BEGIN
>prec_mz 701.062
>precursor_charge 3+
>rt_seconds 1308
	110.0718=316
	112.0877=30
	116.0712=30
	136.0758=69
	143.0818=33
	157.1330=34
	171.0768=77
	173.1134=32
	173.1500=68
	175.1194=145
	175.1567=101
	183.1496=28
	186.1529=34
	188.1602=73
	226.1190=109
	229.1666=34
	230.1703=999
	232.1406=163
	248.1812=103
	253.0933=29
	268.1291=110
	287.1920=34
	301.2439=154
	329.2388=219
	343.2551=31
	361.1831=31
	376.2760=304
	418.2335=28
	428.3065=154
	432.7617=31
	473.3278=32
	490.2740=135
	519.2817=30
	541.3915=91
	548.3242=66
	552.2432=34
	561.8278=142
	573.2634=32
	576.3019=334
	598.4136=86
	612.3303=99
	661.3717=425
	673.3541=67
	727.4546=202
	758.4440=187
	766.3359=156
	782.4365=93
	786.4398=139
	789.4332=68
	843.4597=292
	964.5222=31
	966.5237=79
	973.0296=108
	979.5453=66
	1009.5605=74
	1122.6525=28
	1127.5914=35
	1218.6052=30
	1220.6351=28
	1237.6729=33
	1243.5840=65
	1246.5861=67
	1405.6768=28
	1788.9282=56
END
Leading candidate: [+229.1629]-VVLGEHDIYK[+229.1629]QEGR
Chance of being right: 99%
Close rivals: none in contention
Mods: a TMT 6/10/11-plex tag on the N-terminus and a TMT 6/10/11-plex tag on K10; Elemental formula: C88[13C]8H155N23[15N]2O27; Calculated monoisotopic mass: 2100.1733 Da; Bond coverage: 11 of 13; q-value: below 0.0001; Precursor neutral mass: 2100.164 Da; Residues the ladder does not order: Y9-Q11
Assignments:
  110.0718 Imm-H
  112.0877 Imm-R-NH3
  136.0758 Imm-Y
  175.1194 y1
  230.1703 intact tag
  232.1406 y2
  301.2439 a1
  329.2388 b1
  361.1831 y3
  428.3065 b2
  432.7617 b6²⁺
  490.2740 b7²⁺
  541.3915 b3
  561.8278 y7²⁺
  598.4136 b4
  727.4546 b5
  979.5453 b7
  1009.5605 y6
  1122.6525 y7
  1237.6729 y8

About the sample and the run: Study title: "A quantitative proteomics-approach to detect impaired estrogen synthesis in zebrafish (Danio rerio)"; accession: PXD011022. Biological source: Danio rerio. The sample: material: testis; time: 21 days exposure. Cleaved with trypsin. Analysis was carried out on Q Exactive.